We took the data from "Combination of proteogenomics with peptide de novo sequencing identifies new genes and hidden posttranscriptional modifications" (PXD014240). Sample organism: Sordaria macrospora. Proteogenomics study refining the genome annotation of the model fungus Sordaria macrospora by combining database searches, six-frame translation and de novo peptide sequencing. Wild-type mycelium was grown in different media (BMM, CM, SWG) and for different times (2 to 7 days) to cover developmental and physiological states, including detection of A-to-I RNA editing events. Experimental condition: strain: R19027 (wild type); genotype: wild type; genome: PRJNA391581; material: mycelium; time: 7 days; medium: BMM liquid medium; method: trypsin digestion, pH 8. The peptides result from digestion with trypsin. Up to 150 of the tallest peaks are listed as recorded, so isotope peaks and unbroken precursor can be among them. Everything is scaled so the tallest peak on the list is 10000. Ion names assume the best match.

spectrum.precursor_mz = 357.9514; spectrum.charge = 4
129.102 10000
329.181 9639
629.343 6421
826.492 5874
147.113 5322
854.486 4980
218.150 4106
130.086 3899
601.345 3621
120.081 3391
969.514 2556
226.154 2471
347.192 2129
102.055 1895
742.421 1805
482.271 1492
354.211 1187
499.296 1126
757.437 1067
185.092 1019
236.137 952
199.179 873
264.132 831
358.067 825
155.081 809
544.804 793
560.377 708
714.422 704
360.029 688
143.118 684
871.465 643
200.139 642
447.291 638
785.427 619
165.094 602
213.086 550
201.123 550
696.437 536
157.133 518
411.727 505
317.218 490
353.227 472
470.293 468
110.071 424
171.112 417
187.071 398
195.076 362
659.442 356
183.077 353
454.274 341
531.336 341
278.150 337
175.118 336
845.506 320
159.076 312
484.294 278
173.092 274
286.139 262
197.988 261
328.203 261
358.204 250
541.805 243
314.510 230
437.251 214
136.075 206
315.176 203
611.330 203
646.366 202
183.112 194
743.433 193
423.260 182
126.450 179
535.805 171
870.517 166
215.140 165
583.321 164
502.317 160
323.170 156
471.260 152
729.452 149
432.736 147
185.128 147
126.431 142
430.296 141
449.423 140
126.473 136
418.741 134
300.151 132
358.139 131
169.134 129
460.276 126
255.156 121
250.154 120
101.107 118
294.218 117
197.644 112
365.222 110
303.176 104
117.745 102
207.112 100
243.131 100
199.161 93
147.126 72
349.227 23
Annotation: y1 (147.113), y2 (218.150), y3 (347.192), y4 (460.276), y9 2+ (544.804), b2 (213.086), b7 2+ (411.727), b8 (969.514), b9 2+ (541.805), y1-H2O (129.102), y1-NH3 (130.086), y2-H2O (200.139), y2-NH3 (201.123), y3-H2O (329.181), y3-H2O 2+ (165.094), y9-H2O 2+ (535.805), b2-H2O (195.076), b3-H2O (323.170), a2 (185.092), int. PVR (353.227), int. PVRE (482.271), int. PVREF (629.343), int. PVREFL (742.421), imm(K) (101.107), imm(E) (102.055), imm(F) (120.081)
Leading candidate: DPKPVREFLEAK, 0.99
Modifications: none
Elemental formula: C65H105N17O19
Calculated mass: 1427.7773 Da
Precursor mass error: -0.5 ppm
Intensity explained: 58%
Bond coverage: 7 of 11
Precursor neutral mass: 1427.776 Da
Residues whose order the peaks leave open: D1-P2, P4-E7
Further peaks fit a co-eluting peptide: LLGEVLATKK [z=3] - y4 (447.291), y5 (560.377), y6 (659.442), y8 (845.506)